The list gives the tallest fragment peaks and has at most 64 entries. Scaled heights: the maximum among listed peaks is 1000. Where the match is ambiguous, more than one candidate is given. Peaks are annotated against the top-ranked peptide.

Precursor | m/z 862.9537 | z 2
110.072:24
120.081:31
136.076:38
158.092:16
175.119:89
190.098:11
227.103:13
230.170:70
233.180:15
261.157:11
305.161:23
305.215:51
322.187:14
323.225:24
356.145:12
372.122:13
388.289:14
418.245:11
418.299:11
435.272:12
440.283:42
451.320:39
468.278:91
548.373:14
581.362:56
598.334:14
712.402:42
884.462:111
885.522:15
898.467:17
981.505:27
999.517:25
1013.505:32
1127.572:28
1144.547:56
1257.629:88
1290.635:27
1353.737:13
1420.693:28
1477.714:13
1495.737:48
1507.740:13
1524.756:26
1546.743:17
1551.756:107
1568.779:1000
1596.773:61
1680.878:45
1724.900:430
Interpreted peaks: 175.119 [y1 +R] | 322.187 [y2 +F] | 435.272 [y3 +L] | 598.334 [y4 +Y] | 884.462 [y7 +GTQ] | 1013.505 [y8 +E] | 1144.547 [y9 +M] | 1257.629 [y10 +L] | 468.278 [b1 +[TMTpro]-Y] | 581.362 [b2 +L] | 712.402 [b3 +M] | 898.467 [b5 +EG] | 999.517 [b6 +T] | 1127.572 [b7 +Q] | 1290.635 [b8 +Y] | 158.092 [y1-17] | 305.161 [y2-17] | 418.245 [y3-17] | 981.505 [b6-18] | 440.283 [a1] | 1724.900 [precursor] | 120.081 [Imm-F] | 136.076 [Imm-Y] | 305.215 [cleaved tag]
Likeliest peptide: [TMTpro]-YLMEGTQYLFR (99%)
Calculated mass: 1723.8928 Da
Precursor error: +0.0 ppm
Share of listed intensity explained: 45%
Bond coverage: 10 of 10
Measured neutral mass: 1723.893 Da
Order taken from the database: none

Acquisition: Organism of origin: Python bivittatus. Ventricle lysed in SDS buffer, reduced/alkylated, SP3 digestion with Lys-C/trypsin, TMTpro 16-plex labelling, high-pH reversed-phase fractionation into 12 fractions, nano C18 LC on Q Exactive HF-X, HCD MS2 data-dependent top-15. Recorded for this sample: material: heart ventricle tissue; mixed: pooled feeding timepoints (TMT multiplex). The proteins underwent trypsin digestion. MS used: Q Exactive HF-X. Charge deconvolution was applied to those fragments whose charge was readable.